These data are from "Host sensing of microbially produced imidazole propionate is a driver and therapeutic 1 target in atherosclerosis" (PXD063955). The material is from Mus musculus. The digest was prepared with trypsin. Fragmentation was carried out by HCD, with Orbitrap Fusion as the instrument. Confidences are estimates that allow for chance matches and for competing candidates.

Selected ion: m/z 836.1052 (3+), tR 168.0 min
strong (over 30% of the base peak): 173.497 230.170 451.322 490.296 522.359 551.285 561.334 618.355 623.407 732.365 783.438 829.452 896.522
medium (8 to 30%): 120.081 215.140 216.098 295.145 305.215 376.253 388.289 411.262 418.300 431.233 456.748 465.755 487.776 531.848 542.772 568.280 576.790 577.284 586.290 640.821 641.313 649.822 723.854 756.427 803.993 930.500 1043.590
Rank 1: (tmtpro)-ANAGPNTNGSQFFIC(cam)TAK(tmtpro) (confidence 0.99)
Modified residues: a TMTpro tag on the N-terminus, carbamidomethylation on C15 and a TMTpro tag on K18 | Molecular formula: C97[13C]14H174N26[15N]4O33S | Theoretical neutral mass: 2505.2931 Da | Mass error: +0.3 ppm | Backbone bonds with an ion: 12 of 17 | Taxon: Mus musculus | Observed mass: 2505.294 Da
Ion assignments:
- 120.081: Imm-F
- 216.098: internal NT
- 295.145: internal FF
- 305.215: whole tag
- 376.253: b1
- 451.322: y1
- 490.296: b2
- 522.359: y2
- 561.334: b3
- 618.355: b4
- 623.407: y3
- 783.438: y4
- 829.452: b6
- 896.522: y5
- 930.500: b7
- 1043.590: y6